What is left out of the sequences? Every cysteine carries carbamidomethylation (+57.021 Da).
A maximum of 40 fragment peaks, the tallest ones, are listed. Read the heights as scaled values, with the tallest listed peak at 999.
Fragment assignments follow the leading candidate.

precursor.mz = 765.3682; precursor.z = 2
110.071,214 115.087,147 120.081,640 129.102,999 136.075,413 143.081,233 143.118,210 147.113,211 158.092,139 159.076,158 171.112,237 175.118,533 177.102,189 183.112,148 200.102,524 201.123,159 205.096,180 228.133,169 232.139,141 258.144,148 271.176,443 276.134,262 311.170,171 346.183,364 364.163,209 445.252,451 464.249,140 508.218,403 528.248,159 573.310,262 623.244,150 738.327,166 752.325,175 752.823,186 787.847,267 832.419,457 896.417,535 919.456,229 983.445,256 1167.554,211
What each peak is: 129.10 = y1-H2O, 120.08 = immonium F, 896.42 = y8, 200.10 = b3, 832.42 = y8-CH4SO, 136.08 = immonium Y, 983.45 = y9, 143.08 = b2, 919.46 = y9-CH4SO, 147.11 = y1, 228.13 = internal AGV, 201.12 = y2-NH3, 528.25 = y4, 258.14 = internal GVT, 115.09 = a2, 464.25 = y4-CH4SO
What it could be: {"AAGVTFSPGVDYM[+15.9949]AK": "90%"}
Modifications: oxidation on M13
Chemical formula: C68H104N16O22S
Monoisotopic mass: 1528.7232 Da
Error: -0.9 ppm
Intensity explained: 48%
Backbone bonds with an ion: 6 of 14
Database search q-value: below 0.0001
Species: Phaeodactylum tricornutum
Precursor neutral mass: 1528.722 Da
Residues whose order the peaks leave open: V4-F6, P8-D11, Y12-A14

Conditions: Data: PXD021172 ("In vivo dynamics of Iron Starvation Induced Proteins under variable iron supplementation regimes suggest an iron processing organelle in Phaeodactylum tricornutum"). The sample was taken from Phaeodactylum tricornutum. Proteolysis: trypsin. Spectrometer: Q Exactive Plus.